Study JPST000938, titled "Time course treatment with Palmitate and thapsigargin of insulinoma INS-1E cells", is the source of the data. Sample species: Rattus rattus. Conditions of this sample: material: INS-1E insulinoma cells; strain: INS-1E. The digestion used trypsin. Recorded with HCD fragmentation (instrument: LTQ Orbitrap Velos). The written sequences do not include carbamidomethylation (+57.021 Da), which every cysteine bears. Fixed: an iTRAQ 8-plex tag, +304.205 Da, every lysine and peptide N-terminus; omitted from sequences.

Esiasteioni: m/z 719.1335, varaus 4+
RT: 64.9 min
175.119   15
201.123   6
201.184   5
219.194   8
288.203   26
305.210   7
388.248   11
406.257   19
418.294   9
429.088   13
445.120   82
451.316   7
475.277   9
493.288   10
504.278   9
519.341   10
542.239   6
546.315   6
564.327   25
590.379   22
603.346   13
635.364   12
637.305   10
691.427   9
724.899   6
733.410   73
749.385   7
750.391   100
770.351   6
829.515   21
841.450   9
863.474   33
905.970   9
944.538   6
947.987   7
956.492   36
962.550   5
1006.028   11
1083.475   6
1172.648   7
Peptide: TSAADLVTETDHRVEDLIVSELR, probability 0.99
Molecular formula: C115[13C]7H205N34[15N]O44
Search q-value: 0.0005
Protein match: Inositol monophosphatase 2 (Impa2, Q8CIN7)
Stretches of unproven order: T10-D11, H12-R13, V14-E15, S20-E21
Explained peaks: 175.119 = y1, 288.203 = y2, 504.278 = y4, 603.346 = y5, 829.515 = y7, 944.538 = y8, 1172.648 = y10, 733.410 = y12 2+, 841.450 = y14 2+, 905.970 = y15 2+, 956.492 = y16 2+, 1006.028 = y17 2+, 406.257 = b1, 493.288 = b2, 564.327 = b3, 635.364 = b4, 750.391 = b5, 863.474 = b6, 962.550 = b7, 724.899 = y12-NH3 2+, 947.987 = y16-NH3 2+, 475.277 = b2-H2O, 546.315 = b3-H2O, 201.123 = internal VT, 305.210 = whole tag